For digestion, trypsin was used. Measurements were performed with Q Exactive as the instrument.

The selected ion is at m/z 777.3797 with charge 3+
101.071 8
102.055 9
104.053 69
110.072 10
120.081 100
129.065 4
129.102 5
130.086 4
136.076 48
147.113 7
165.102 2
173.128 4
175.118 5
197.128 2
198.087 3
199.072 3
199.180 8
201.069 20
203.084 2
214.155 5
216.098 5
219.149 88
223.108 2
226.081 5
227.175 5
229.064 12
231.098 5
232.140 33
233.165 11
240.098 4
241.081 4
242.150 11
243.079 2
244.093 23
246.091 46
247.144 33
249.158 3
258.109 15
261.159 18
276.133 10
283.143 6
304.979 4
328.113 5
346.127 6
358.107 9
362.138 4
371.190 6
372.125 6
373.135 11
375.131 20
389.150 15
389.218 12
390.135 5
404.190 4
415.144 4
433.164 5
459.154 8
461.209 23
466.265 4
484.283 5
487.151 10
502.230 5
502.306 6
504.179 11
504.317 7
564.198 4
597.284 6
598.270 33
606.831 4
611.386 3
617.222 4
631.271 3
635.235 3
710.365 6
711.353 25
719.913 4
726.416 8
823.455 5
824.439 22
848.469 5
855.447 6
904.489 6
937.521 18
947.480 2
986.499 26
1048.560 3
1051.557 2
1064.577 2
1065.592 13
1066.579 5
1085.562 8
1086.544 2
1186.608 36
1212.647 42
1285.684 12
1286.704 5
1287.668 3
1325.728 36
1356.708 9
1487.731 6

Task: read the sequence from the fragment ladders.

A neutral mass of 2329.117 Da follows from the precursor at m/z 777.3797 with charge 3+.

y ladder as read from the C-terminus, with water plus a proton (19.018) as the base:
y1 175.118: +156.100 = R
y2 232.140: +57.022 = G
y4 404.190: +172.050 = a gap that could be D + G
y5 461.209: +57.019 = G
y6 598.270: +137.061 = H
y7 711.353: +113.083 = L/I
y8 824.439: +113.086 = L/I
y9 937.521: +113.082 = L/I
y10 1065.592: +128.071 = Q
y11 1212.647: +147.055 = F
y12 1325.728: +113.081 = L/I
From the final y ion to the full peptide (MH+): 1004.40 = a gap, left open

The b series goes from the N-terminus, and its starting value is a proton (1.007):
b2 246.091: +245.084 = a gap that could be M + N
b3 375.131: +129.040 = E
b4 504.179: +129.048 = E

Between the cleavages of b 504.179 and y 1325.728, by the precursor mass: 501.22 = a gap, left open

These singly charged ions give only part of the sequence: <gap 245.084>EE<gap 501.22>LFQLLLHG<gap 172.050>GR. Read L as L or I.

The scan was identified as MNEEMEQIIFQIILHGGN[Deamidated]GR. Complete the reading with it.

MN accounts for the 245.084 gap (calc. 245.083).
MEQI accounts for the 501.22 gap (calc. 501.226).
GN[Deamidated] accounts for the 172.050 gap (calc. 172.048).
Calculated mass 2329.119 Da; observed 2329.117 Da.

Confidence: 95%
Labelled peaks: 120.081 -> Imm-F, 104.053 -> Imm-M, 246.091 -> b2, 1212.647 -> y11, 1325.728 -> y12, 232.140 -> y2, 598.270 -> y6, 711.353 -> y7, 461.209 -> y5, 244.093 -> NE internal, 824.439 -> y8, 375.131 -> b3, 261.159 -> IF internal, 937.521 -> y9, 258.109 -> EQ internal, 389.150 -> MEQ internal, 1065.592 -> y10, 229.064 -> b2-NH3, 389.218 -> IFQ internal, 233.165 -> IF-CO internal, 242.150 -> QI internal, 504.179 -> b4, 373.135 -> NEE internal, 276.133 -> FQ internal, 487.151 -> b4-NH3, 110.072 -> Imm-H, 358.107 -> b3-NH3, 102.055 -> Imm-E, 101.071 -> Imm-Q, 199.180 -> II-CO internal, 372.125 -> EEM-H2O internal, 502.306 -> QIIF internal, 371.190 -> EQI internal, 227.175 -> II internal, 390.135 -> EEM internal, 226.081 -> NE-H2O internal, 216.098 -> NE-CO internal, 848.469 -> y15 2+, 214.155 -> QI-CO internal, 175.118 -> y1, 502.230 -> MEQI internal, 404.190 -> y4, 240.098 -> EQ-H2O internal, 719.913 -> y13 2+, 606.831 -> y11 2+, 1048.560 -> y10-NH3